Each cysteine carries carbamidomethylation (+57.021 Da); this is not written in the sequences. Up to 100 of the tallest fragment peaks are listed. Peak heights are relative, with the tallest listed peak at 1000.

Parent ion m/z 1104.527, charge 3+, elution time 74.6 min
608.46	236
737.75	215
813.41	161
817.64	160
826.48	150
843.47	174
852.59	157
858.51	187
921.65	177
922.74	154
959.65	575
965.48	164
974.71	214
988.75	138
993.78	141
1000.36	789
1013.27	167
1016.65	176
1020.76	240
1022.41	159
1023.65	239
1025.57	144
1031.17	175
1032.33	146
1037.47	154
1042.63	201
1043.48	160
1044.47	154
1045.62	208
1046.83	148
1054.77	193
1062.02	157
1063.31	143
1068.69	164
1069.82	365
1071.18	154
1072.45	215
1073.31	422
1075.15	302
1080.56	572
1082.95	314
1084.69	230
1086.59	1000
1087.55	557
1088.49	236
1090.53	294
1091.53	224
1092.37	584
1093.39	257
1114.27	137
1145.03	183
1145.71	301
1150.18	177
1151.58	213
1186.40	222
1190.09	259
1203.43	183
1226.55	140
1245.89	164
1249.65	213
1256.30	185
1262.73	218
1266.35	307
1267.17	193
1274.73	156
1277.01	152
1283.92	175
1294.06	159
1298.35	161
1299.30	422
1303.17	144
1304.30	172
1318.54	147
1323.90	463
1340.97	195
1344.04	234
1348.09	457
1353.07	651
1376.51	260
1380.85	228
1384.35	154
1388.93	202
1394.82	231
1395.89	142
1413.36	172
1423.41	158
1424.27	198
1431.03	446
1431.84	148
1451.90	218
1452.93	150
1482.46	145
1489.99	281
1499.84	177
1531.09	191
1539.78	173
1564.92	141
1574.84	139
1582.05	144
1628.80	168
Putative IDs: no reliable match
Observed mass: 3310.559 Da

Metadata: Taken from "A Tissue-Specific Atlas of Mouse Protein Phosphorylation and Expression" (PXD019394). The sample was obtained from Mus musculus. The sample: run type: fraction series; material: brain; extract: whole proteome, in-gel tryptic digest; fraction: 2. Proteins were proteolysed with trypsin. Mass spectrometer LTQ Orbitrap, fragmentation CID. MS2 resolution: low (0.5 m/z tolerance).